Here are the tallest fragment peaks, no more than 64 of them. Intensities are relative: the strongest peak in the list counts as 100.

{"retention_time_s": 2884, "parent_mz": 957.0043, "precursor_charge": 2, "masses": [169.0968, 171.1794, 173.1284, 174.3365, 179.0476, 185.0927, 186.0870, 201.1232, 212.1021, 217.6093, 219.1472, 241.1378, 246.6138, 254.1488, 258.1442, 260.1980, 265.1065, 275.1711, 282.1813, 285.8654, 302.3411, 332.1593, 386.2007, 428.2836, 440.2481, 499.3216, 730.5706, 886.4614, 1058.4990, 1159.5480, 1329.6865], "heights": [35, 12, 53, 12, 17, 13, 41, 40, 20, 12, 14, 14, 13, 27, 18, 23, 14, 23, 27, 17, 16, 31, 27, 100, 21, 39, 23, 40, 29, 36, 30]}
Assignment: SLGQVVAVTGDGTNDAPALK (prob. 99%)
Monoisotopic mass: 1911.9902 Da | Precursor mass error: +2.0 ppm | Matched intensity: 64% | Cleavages seen: 10 of 19 | Protein match: Calcium-transporting ATPase 2 (MMYC01_208623, A0A175VY45) | Organism: Madurella mycetomatis | Order taken from the database: S1-L2, A7-V8, G10-D11, G12-D15, P17-A18, L19-K20
Annotation:
y4+ 428.2836
a2+ 173.1284
int GQ 186.0870
b2+ 201.1232
y9+ 886.4614
y5+ 499.3216
y12+ 1159.5480
int AP 169.0968
y14+ 1329.6865
y11+ 1058.4990
int PAL 282.1813
b4+ 386.2007
y2+ 260.1980
b3+ 258.1442

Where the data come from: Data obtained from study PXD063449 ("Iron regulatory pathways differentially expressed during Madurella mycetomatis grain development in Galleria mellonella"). Organism: Madurella mycetomatis. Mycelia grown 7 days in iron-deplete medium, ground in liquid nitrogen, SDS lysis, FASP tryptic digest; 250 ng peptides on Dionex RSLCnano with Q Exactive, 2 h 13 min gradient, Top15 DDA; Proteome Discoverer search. The sample: strain: MM55; material: mycelia; treatment: iron limitation; time: 7 days; medium: iron-deplete yeast nitrogen base with glucose and glutamine, pH 6.5; extract: SDS lysate, FASP tryptic digest. The peptides come from proteins digested with trypsin. Spectra were recorded on Q Exactive using HCD fragmentation.